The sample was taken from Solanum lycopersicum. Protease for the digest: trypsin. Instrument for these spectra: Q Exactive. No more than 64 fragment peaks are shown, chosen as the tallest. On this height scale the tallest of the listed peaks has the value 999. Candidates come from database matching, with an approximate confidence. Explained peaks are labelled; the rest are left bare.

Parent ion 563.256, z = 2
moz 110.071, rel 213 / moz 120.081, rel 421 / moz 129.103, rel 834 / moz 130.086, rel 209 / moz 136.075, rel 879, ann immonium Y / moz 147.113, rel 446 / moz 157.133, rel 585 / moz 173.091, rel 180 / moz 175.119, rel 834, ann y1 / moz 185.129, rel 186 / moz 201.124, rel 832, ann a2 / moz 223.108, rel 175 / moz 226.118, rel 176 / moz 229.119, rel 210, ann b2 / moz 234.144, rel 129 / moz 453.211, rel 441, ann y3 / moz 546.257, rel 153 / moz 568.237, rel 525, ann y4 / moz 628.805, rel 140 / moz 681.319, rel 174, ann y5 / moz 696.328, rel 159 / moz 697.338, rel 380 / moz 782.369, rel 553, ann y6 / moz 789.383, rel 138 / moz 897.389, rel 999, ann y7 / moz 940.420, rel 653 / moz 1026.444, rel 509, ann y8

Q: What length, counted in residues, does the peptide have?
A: The peptide has 9 residues.

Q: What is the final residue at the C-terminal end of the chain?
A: Arginine, R.

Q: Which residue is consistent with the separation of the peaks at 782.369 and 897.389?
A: gap=115.020; residue=aspartate (D); residue mass=115.027

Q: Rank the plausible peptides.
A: VEDTIDYDR [0.99]

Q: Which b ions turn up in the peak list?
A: b2.

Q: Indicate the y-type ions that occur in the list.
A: y1, y3, y4, y5, y6, y7 and y8.

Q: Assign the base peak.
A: Peak at m/z 897.389, assigned y7: the last 7 residues (DTIDYDR), charge 1+.

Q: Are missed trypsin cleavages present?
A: No site was missed.